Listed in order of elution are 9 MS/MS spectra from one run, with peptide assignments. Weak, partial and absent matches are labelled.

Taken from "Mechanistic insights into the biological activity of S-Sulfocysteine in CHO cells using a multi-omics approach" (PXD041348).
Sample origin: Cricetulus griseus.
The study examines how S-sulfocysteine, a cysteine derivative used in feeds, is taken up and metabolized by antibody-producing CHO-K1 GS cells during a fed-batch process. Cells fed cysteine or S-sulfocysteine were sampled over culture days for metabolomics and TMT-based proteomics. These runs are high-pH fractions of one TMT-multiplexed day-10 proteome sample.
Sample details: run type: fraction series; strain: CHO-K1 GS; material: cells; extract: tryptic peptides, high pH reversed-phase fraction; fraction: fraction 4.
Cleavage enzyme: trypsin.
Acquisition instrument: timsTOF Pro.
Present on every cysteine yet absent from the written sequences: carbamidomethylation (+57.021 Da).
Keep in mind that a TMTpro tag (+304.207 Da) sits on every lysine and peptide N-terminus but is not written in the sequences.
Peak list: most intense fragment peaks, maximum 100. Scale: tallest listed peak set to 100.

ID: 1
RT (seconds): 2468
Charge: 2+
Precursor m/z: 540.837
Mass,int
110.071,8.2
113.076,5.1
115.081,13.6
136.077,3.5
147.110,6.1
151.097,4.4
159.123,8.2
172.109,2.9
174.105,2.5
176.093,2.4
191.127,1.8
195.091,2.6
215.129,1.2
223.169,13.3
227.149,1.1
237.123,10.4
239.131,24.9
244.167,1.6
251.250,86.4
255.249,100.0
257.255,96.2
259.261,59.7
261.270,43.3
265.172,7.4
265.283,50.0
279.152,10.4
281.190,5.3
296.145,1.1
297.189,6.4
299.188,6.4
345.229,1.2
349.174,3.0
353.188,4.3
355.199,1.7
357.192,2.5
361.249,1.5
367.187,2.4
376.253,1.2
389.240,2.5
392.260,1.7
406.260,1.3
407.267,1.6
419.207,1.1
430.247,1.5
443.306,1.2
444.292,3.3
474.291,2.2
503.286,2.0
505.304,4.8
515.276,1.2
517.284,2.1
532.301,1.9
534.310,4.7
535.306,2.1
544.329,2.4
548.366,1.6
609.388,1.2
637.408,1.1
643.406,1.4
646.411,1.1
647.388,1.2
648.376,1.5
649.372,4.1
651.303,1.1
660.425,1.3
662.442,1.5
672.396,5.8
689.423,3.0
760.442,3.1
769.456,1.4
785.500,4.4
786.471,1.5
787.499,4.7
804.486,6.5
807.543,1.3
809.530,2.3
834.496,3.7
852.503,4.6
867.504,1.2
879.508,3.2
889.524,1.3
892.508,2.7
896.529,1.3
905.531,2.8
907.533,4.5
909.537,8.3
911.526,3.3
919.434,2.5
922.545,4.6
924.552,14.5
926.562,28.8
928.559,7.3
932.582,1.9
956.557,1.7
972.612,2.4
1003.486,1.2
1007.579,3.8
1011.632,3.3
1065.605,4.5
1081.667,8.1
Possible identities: no confident match

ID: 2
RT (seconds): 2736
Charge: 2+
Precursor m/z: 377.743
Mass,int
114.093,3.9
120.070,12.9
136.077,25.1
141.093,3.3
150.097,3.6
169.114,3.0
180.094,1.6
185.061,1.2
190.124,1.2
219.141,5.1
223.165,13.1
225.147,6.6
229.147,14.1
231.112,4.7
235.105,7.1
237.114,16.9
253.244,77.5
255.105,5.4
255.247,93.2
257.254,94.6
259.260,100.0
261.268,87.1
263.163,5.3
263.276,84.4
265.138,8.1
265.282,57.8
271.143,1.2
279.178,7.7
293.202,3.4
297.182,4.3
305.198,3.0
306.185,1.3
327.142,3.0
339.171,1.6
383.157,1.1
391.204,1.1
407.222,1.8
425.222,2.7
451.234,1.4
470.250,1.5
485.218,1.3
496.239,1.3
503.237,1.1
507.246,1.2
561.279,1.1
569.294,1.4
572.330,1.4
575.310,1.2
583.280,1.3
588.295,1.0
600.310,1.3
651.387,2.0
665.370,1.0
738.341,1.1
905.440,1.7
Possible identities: no peptide assigned

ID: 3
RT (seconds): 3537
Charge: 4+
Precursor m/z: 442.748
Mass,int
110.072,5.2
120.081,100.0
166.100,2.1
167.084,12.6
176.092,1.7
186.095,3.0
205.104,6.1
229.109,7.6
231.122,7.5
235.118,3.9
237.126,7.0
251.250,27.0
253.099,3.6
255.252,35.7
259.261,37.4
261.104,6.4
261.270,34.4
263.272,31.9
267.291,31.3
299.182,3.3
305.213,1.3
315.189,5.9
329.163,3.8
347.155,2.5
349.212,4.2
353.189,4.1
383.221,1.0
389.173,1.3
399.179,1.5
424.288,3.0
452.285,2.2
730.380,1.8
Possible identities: not identified

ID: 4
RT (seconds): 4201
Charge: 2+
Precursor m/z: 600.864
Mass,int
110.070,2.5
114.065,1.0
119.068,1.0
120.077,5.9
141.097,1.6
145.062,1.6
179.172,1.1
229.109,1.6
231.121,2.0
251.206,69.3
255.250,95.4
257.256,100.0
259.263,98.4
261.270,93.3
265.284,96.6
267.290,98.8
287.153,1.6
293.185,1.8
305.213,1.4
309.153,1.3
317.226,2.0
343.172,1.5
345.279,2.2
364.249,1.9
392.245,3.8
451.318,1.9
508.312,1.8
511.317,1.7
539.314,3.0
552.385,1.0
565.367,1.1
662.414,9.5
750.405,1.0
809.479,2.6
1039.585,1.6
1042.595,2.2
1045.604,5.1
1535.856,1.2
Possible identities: unidentified

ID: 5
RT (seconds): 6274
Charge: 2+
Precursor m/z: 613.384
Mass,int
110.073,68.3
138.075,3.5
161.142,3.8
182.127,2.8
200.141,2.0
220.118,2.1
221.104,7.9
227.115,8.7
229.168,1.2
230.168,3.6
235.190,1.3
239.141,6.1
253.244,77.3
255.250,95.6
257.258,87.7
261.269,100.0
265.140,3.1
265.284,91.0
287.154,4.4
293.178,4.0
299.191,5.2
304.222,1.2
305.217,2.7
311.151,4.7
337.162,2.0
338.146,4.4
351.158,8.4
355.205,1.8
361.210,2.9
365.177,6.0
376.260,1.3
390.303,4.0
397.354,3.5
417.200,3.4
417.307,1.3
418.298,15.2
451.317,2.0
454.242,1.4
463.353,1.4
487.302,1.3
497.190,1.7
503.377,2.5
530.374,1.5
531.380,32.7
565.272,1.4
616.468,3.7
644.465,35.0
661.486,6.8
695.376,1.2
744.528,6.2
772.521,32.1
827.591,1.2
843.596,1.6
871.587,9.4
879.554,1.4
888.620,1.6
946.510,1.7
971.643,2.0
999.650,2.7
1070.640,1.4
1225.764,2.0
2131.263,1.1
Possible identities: no reliable match

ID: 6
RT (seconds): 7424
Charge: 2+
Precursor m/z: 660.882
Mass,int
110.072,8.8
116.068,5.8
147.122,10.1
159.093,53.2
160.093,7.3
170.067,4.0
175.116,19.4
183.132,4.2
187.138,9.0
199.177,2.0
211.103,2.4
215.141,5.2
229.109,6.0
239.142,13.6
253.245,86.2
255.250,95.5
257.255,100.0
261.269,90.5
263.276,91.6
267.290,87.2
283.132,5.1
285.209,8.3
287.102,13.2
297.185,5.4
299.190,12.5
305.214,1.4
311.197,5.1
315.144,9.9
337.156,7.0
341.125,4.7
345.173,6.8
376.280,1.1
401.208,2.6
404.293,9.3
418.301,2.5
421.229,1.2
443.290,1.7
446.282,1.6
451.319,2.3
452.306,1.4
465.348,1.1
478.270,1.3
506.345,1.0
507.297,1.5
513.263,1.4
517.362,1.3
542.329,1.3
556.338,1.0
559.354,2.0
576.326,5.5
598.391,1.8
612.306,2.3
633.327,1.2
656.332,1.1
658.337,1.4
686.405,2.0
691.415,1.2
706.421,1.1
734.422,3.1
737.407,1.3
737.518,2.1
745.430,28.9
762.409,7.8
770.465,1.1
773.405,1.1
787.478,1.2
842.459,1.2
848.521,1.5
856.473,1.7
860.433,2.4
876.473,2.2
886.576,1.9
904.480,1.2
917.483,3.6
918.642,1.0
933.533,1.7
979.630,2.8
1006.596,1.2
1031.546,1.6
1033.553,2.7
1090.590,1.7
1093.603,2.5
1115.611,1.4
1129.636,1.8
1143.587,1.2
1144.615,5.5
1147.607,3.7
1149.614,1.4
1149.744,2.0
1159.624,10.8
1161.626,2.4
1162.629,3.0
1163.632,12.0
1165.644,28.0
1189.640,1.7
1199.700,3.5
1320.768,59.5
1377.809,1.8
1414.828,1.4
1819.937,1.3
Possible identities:
1) VGDWLGTIR [tentative, 50%]
Explained peaks:
m/z 175.12: y1
m/z 559.35: y5
m/z 745.43: y6
m/z 917.48: y8
m/z 576.33: b3
m/z 762.41: b4
m/z 1033.55: b7
m/z 542.33: y5-NH3
m/z 842.46: y7-H2O
m/z 443.29: b2-H2O
m/z 376.28: a1
m/z 159.09: W immonium
m/z 305.21: cleaved tag

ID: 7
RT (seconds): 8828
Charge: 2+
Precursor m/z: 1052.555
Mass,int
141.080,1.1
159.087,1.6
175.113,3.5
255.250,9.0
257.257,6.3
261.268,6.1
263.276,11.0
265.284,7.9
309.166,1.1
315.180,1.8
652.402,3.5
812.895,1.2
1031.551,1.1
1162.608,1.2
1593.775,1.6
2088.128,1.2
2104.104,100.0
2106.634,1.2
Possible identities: none found

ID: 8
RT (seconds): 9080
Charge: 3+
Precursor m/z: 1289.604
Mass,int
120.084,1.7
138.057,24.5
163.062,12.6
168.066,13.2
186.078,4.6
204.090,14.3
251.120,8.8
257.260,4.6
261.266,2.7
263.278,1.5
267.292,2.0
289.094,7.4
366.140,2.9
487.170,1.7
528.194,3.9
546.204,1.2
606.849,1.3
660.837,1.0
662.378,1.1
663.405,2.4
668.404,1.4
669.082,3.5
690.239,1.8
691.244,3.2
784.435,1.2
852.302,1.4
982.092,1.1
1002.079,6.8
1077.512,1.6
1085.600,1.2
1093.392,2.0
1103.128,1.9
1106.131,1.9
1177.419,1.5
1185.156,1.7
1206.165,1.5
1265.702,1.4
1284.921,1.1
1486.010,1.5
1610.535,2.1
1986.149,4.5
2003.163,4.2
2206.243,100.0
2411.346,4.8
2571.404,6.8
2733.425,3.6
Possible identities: none found

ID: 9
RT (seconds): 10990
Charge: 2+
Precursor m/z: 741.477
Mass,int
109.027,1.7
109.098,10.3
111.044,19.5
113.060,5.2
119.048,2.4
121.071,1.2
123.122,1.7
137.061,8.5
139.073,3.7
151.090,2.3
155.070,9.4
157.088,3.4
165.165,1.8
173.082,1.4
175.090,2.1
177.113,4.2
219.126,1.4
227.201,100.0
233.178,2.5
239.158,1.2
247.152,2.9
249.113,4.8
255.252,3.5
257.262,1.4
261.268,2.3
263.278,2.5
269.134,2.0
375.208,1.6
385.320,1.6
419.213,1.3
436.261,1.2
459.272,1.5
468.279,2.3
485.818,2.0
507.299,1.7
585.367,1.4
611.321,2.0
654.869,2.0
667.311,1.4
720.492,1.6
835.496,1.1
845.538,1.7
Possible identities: unassigned